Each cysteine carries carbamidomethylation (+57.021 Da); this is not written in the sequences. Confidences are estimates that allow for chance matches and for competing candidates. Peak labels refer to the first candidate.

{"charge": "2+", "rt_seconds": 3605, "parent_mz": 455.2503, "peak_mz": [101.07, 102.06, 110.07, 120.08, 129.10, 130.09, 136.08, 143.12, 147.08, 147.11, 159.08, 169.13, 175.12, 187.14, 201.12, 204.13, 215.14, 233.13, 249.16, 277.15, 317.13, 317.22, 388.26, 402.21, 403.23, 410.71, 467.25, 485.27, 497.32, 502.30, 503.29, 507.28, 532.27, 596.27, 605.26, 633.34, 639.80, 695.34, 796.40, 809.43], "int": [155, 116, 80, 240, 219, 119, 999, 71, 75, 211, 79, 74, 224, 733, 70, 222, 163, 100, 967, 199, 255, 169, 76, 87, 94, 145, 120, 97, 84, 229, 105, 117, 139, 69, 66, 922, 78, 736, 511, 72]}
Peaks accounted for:
* 129.10 = y1-H2O
* 130.09 = y1-NH3
* 136.08 = Imm-Y
* 147.11 = y1
* 204.13 = y2
* 249.16 = a2
* 277.15 = b2
* 317.13 = int. MNA
* 317.22 = y3
* 388.26 = y4
* 485.27 = y5-NH3
* 502.30 = y5
* 633.34 = y6
* 796.40 = y7
What it could be: {"LYMNAIGK": "90%"}
PTMs: none | Theoretical neutral mass: 908.4790 Da | Precursor error: +7.8 ppm | Order not fixed by the main ion series: none

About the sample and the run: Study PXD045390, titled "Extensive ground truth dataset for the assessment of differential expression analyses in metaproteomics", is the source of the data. The sample was digested using trypsin. Fragmentation: HCD; instrument: Orbitrap Exploris 480.